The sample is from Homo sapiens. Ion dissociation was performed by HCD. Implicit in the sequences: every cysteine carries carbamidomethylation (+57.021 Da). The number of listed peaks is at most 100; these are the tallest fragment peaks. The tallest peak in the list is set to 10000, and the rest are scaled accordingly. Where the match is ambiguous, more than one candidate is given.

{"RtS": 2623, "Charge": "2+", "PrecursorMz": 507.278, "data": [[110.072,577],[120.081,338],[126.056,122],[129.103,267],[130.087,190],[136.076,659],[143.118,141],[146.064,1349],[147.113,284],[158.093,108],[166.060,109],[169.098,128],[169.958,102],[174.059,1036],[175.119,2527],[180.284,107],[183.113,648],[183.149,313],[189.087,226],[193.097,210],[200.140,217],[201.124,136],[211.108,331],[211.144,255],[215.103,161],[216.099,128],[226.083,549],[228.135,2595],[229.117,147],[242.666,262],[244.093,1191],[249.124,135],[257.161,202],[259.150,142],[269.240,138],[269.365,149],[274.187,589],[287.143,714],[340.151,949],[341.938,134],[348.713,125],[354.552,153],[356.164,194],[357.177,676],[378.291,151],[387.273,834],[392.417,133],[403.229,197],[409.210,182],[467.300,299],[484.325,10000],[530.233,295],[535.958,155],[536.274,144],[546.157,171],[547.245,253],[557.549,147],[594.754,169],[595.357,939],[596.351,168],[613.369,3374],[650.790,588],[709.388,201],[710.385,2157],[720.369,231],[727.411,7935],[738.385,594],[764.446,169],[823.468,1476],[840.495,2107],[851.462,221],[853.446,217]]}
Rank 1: [Acetyl]-MLNEPLVR (confident)
Modifications: acetylation on the N-terminus
Elemental formula: C44H76N12O13S
Calculated monoisotopic mass: 1012.5376 Da
Backbone bonds with an ion: 7 of 7
Source protein: Gigaxonin (GAN, Q9H2C0)
Residues: 235-242
Precursor neutral mass: 1012.541 Da
Interpreted peaks:
146.064 a1
158.093 y1-17
174.059 b1
175.119 y1
183.149 internal PL-28
200.140 internal LN-28
211.144 internal PL
216.099 internal NE-28
226.083 internal NE-18
228.135 internal LN
242.666 y4^2+
244.093 internal NE
257.161 y2-17
259.150 a2
274.187 y2
287.143 b2
357.177 internal LNE
387.273 y3
467.300 y4-17
484.325 y4
530.233 b4
595.357 y5-18
613.369 y5
710.385 y6-17
727.411 y6
823.468 y7-17
840.495 y7